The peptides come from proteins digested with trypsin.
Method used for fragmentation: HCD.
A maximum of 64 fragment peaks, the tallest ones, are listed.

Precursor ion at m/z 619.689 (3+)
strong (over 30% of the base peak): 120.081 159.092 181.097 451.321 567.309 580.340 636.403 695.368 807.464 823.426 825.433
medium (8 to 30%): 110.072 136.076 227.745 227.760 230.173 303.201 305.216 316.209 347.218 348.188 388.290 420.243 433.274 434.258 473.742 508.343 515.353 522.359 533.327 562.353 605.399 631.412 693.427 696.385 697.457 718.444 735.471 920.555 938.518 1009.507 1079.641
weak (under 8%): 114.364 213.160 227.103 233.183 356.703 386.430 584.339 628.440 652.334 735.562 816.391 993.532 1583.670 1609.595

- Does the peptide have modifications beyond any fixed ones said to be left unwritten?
  Yes. To report: a TMTpro tag on the N-terminus and a TMTpro tag on K10.

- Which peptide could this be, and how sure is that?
  [TMTpro]-DFQQWLVNAK[TMTpro]
Confidence: near certain
Other candidates: n/a

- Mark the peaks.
  120.081 immonium F | 159.092 immonium W | 213.160 internal-LV | 305.216 intact tag | 420.243 b1 | 451.321 y1 | 522.359 y2 | 567.309 b2 | 636.403 y3 | 695.368 b3 | 718.444 y4-NH3 | 735.471 y4 | 823.426 b4 | 1009.507 b5

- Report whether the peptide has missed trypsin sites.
  None were missed.

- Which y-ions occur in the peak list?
  y1, y2, y3 and y4.

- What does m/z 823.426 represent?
  m/z 823.426 is assigned as b4, that is, the first 4 residues (DFQQ), charge 1+.